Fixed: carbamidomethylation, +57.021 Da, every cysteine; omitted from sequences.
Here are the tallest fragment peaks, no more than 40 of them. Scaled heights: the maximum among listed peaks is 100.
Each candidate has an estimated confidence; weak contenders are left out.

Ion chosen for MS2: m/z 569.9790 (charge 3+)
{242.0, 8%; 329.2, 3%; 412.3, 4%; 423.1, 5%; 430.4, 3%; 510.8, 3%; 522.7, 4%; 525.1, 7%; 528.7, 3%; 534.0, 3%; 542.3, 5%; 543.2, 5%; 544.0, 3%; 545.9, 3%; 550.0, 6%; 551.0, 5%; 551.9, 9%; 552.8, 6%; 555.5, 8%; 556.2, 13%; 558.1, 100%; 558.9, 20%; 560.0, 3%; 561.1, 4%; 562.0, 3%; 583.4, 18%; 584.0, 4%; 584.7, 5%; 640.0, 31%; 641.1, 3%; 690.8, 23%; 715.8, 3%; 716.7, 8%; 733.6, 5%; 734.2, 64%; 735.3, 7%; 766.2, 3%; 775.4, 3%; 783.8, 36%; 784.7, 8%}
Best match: (carb)-VVSTLPITHQDWLR
How sure: 85%
Modifications: carbamylation on the N-terminus
Elemental formula: C77H122N22O22
Error: +2.8 ppm
Backbone bonds with an ion: 4 of 13
Order not fixed by the main ion series: T4-L5, P6-R14
Fragment assignments:
| m/z | ion |
|---|---|
| 583.4 | y9++ |
| 690.8 | y11++ |
| 734.2 | y12++ |
| 783.8 | y13++ |
| 242.0 | b2+ |
| 329.2 | b3+ |
| 543.2 | b5+ |
| 525.1 | b5-H2O+ |
| 640.0 | y10++ or b6+ |

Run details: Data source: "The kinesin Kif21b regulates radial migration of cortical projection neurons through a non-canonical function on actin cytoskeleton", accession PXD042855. The material is from Mus musculus. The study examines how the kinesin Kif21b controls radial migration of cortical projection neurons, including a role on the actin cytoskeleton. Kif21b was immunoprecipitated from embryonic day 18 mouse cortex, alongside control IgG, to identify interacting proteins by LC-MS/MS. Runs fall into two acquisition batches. Protein cleavage by trypsin. Note that the data were acquired on Orbitrap Exploris 480 with CID fragmentation. Expect fragment mass errors of up to 0.5 m/z.